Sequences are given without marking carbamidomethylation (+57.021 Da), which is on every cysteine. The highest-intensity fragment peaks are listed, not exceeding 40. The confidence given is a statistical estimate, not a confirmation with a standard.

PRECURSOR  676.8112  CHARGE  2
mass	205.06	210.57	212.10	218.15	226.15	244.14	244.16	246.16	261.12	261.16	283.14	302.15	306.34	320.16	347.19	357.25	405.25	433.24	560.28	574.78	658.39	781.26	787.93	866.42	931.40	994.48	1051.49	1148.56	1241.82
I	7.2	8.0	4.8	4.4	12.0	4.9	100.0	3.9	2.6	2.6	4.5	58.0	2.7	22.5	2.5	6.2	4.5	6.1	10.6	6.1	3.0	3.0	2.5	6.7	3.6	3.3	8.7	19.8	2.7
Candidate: GM[+15.9949]PGGAYENLEAK (99%)
Modifications: oxidation on M2
Formula: C57H89N15O21S
Error: +0.0 ppm
Cleavages seen: 6 of 12
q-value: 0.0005
Protein match: NAD(P)H-quinone oxidoreductase subunit H (ndhH, Q8KX37)
Position in protein: 282-294
Neutral mass: 1351.608 Da
Order not fixed by the main ion series: G1-M2, G5-A6, Y7-L10, A12-K13
Assignments: 218.15 y2, 347.19 y3, 866.42 y7, 994.48 y9, 1051.49 y10, 1148.56 y11, 574.78 y11(2+), 205.06 b2

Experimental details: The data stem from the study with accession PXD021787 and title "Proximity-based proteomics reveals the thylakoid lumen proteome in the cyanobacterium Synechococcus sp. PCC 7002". Organisms in this study: Synechococcus sp. and Picosynechococcus sp. PCC 7002. Sample details: strain: PCC 7002; material: cells; medium: A+ medium, 37 °C, continuous light; treatment: biotin-phenol 2.5 mM 30 min then H2O2 10 mM 1 min (APEX2 labelling); extract: streptavidin enrichment of biotinylated proteins, on-bead trypsin digest. Digestion enzyme: trypsin. Measurements were performed with Q Exactive HF-X as the instrument. Multiply charged fragments may be listed at their singly charged m/z, since the data were charge-deconvoluted.